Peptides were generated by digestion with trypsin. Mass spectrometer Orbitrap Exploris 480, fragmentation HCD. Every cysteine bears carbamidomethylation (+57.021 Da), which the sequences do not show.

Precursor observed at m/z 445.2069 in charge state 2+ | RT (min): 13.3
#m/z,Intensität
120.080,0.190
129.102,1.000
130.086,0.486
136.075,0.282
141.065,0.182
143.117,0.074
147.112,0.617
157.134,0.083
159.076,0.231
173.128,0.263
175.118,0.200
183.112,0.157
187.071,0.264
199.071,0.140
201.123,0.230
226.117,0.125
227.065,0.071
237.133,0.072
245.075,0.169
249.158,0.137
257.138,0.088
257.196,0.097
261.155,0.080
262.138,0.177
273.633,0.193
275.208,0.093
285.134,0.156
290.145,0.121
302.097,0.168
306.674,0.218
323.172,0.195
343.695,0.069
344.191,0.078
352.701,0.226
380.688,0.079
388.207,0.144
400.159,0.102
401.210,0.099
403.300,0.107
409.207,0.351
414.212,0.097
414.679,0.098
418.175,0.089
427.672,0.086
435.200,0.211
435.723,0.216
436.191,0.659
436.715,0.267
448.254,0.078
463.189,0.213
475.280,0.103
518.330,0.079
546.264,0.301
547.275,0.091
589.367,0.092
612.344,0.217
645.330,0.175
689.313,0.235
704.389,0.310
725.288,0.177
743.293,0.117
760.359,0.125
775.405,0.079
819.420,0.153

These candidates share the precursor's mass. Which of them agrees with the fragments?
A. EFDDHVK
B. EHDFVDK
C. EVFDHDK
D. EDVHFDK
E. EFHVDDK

D
b and y ion matches: 4 for A, 5 for B, 5 for C, 11 for D and 5 for E.

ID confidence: 0.99
Fragment ions: imm(F) at 120.080 | y(1)-18 at 129.102 | y(1)-17 at 130.086 | y(1) at 147.112 | b(2)-18 at 227.065 | b(2) at 245.075 | y(2) at 262.138 | y(4)(2+) at 273.633 | y(5)(2+) at 323.172 | y(6)(2+) at 380.688 | internal-HFD at 400.159 | y(3) at 409.207 | parent-18(2+) at 436.191 | b(4)-18 at 463.189 | y(4) at 546.264 | y(5) at 645.330 | b(6)-18 at 725.288 | b(6) at 743.293 | y(6) at 760.359